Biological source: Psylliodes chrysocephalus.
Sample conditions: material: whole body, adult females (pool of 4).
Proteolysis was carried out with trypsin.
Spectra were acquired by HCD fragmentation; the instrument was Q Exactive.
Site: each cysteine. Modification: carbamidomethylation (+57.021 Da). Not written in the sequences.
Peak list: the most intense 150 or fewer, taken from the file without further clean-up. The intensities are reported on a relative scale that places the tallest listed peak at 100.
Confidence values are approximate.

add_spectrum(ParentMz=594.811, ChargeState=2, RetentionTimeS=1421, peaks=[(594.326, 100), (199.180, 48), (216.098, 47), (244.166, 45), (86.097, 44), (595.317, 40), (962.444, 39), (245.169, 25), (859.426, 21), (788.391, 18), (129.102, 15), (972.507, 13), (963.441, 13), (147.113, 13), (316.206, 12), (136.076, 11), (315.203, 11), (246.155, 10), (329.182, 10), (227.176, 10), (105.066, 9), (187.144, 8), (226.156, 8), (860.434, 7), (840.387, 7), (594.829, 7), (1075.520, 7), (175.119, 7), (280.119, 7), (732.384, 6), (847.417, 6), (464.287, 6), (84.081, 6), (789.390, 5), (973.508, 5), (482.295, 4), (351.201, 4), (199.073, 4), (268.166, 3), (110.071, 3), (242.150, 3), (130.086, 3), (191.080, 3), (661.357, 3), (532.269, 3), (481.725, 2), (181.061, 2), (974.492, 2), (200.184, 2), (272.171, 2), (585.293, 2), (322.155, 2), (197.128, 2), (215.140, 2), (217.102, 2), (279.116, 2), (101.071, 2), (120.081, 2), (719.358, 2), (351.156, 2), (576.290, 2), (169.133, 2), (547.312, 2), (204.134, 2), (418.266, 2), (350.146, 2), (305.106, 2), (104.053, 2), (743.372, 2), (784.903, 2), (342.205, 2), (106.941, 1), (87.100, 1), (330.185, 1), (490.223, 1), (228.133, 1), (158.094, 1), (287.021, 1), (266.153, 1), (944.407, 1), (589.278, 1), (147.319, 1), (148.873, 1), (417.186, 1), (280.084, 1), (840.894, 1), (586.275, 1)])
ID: LIDDANEGTLK (prob. 99%)
PTMs: none
Molecular formula: C50H85N13O20
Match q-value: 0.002
From protein: Troponin I (PSYICH_LOCUS2233, A0A9P0G3I4)
Species: Psylliodes chrysocephalus
Precursor neutral mass: 1187.607 Da
Residues the ladder does not order: G8-L10
Peaks accounted for: immonium K-NH3 84.08; immonium L/I 86.10; immonium L/I 13C 87.10; y1-H2O 129.10; y1-NH3 130.09; y1 147.11; a2 199.18; a2 13C 200.18; b2 227.18; b3 342.21; y4 418.27; y9(2+) 481.73; y5 547.31; y6 661.36; y7 732.38; y8 847.42; y9 962.44; y9 13C 963.44; y10 1075.52